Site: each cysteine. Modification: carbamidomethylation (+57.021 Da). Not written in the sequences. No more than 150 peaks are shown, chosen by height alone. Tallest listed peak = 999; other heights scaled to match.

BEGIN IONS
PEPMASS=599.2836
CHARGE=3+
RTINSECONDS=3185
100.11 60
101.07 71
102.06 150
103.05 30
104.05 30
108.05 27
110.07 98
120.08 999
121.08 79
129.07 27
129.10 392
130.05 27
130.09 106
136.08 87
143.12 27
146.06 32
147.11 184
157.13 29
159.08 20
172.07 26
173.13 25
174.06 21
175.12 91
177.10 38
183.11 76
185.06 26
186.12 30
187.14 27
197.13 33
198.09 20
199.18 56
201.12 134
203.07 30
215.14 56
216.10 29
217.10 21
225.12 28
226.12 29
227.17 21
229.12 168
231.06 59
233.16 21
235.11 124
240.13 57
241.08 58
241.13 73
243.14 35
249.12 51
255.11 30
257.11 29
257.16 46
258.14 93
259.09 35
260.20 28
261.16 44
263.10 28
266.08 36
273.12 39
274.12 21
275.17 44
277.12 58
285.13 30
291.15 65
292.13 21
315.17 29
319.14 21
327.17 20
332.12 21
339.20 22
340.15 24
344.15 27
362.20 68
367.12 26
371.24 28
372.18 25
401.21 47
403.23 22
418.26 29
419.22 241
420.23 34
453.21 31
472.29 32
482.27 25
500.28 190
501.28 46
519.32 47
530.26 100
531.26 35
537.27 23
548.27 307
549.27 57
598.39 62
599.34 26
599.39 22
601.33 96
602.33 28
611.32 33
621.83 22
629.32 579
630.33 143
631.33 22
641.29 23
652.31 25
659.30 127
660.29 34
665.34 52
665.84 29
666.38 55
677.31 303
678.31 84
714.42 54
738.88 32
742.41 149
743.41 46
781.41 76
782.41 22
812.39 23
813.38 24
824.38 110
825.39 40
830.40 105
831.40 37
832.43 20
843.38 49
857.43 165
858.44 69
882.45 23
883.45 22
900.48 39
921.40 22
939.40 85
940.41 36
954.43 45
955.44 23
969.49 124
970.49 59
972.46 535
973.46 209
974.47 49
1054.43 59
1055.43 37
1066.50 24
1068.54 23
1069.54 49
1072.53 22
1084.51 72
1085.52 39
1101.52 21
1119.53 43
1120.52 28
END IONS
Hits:
1. TRLEELDDFEEGSQK (prob. 0.99)
Mods: none; Error: +1.0 ppm; Intensity explained: 71%; Protein: VPS35 endosomal protein-sorting factor-like (VPS35L, Q7Z3J2); Protein's organism: Homo sapiens; Measured neutral mass: 1794.829 Da; Order taken from the database: T1-L3
Ion assignments:
101.07  Q immonium
102.06  E immonium
120.08  F immonium
121.08  F immonium isotope
129.10  y1-H2O
130.09  y1-NH3
147.11  y1
186.12  b3^2+
198.09  internal-SQ-H2O
201.12  internal-LD-CO
203.07  internal-DD-CO
215.14  internal-LE-CO
216.10  internal-SQ
225.12  internal-LE-H2O
229.12  internal-LD
231.06  internal-DD
235.11  internal-DF-CO
241.08  internal-EE-H2O
241.13  b2-NH3
243.14  internal-LE
249.12  internal-FE-CO
257.16  y2-H2O
258.14  y2-NH3
259.09  internal-EE
263.10  internal-DF
275.17  y2
277.12  internal-FE
315.17  b5^2+
344.15  internal-LDD
362.20  y3
371.24  b3
401.21  y4-H2O
419.22  y4
420.23  y4 isotope
472.29  a4
482.27  b4-H2O
500.28  b4
501.28  b4 isotope
530.26  y5-H2O
531.26  y5-H2O isotope
548.27  y5
549.27  y5 isotope
601.33  a5
602.33  a5 isotope
611.32  b5-H2O
629.32  b5
630.33  b5 isotope
631.33  b5 2nd isotope
659.30  y6-H2O
677.31  y6
678.31  y6 isotope
714.42  a6
742.41  b6
743.41  b6 isotope
824.38  y7
825.39  y7 isotope
857.43  b7
858.44  b7 isotope
921.40  y8-H2O
939.40  y8
940.41  y8 isotope
972.46  b8
973.46  b8 isotope
974.47  b8 2nd isotope
1054.43  y9
1055.43  y9 isotope
1101.52  b9-H2O
1119.53  b9

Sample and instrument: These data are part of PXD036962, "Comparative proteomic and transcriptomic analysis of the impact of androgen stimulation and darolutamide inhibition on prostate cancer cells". Sample organism: Homo sapiens. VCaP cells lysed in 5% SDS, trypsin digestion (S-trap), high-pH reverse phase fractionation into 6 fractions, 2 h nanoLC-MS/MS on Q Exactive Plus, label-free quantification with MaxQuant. The enzyme used for digestion was trypsin. The instrument was Q Exactive Plus, and the fragmentation method was HCD.